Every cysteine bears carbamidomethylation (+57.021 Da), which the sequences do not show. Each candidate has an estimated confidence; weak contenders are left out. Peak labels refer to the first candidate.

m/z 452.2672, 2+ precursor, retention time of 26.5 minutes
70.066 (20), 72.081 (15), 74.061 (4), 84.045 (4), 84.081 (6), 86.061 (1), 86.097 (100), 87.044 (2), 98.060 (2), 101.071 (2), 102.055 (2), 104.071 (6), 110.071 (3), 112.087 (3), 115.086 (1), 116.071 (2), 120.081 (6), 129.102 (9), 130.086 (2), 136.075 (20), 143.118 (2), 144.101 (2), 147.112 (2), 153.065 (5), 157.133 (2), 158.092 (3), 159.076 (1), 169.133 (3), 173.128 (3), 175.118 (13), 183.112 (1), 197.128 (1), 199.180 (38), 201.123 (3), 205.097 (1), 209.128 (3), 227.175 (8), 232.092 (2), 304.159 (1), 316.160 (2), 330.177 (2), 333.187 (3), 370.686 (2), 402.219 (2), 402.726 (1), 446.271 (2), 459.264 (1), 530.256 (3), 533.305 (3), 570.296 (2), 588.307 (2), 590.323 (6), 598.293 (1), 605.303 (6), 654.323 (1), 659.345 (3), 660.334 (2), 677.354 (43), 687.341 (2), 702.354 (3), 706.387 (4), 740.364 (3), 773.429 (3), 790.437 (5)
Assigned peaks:
m/z 86.097: Imm-L/I
m/z 112.087: Imm-R-NH3
m/z 158.092: y1-NH3
m/z 159.076: int(SA)
m/z 173.128: int(LS-CO)
m/z 175.118: y1
m/z 183.112: int(LS-H2O)
m/z 199.180: a2
m/z 201.123: int(LS)
m/z 227.175: b2
m/z 232.092: int(SGS)
m/z 316.160: y3-NH3
m/z 330.177: y7-H2O^2+
m/z 333.187: y3
m/z 446.271: y4
m/z 533.305: y5
m/z 590.323: y6
m/z 659.345: y7-H2O
m/z 660.334: y7-NH3
m/z 677.354: y7
m/z 790.437: y8
Proposed peptide: LLSGSLSAR (confident)
PTMs: none
Molecular formula: C38H70N12O13
Source protein: SET domain-containing protein (PTTT1_LOCUS2480, A0A8J9RY90)
Organism: Phaeodactylum tricornutum
Neutral mass: 902.520 Da
Residues whose order the peaks leave open: S7-A8

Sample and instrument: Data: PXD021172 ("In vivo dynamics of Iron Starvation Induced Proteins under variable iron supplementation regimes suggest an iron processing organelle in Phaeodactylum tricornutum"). Material from Phaeodactylum tricornutum was analysed. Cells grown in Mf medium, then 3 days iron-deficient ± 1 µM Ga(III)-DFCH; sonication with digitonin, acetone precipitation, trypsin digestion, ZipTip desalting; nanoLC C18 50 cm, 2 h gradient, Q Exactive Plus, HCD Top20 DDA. The sample: material: cells. The proteins were cleaved with trypsin. Measurements were performed with Q Exactive Plus as the instrument.